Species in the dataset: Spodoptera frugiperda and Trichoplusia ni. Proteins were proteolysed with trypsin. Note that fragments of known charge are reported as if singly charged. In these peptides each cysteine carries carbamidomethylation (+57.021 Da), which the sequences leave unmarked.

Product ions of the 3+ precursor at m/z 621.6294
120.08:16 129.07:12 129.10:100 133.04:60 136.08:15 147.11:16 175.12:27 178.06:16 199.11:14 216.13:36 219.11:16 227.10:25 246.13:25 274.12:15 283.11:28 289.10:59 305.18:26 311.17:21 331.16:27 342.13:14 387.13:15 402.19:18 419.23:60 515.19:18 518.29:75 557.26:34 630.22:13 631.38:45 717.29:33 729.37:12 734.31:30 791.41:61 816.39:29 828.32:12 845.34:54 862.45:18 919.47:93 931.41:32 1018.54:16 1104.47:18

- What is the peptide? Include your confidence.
  SKDPECQVGACIVNSAK, 0.99

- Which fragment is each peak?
  129.07 GA internal, 129.10 y1-18, 133.04 imm C(cam), 147.11 y1, 199.11 b2-17, 216.13 b2, 227.10 PE internal, 246.13 CI-28 internal, 274.12 CI internal, 289.10 CQ internal, 305.18 y3, 331.16 b3, 342.13 DPE internal, 387.13 PEC internal, 419.23 y4, 515.19 PECQ internal, 518.29 y5, 557.26 b5, 631.38 y6, 717.29 b6, 791.41 y7, 828.32 b7-17, 845.34 b7, 862.45 y8, 919.47 y9, 1018.54 y10

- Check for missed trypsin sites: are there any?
  1; cleavage was missed after K2.

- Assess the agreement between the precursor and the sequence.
  Error +0.1 ppm vs. calculated m/z 621.6294.

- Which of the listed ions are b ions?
  b2, b3, b5, b6 and b7.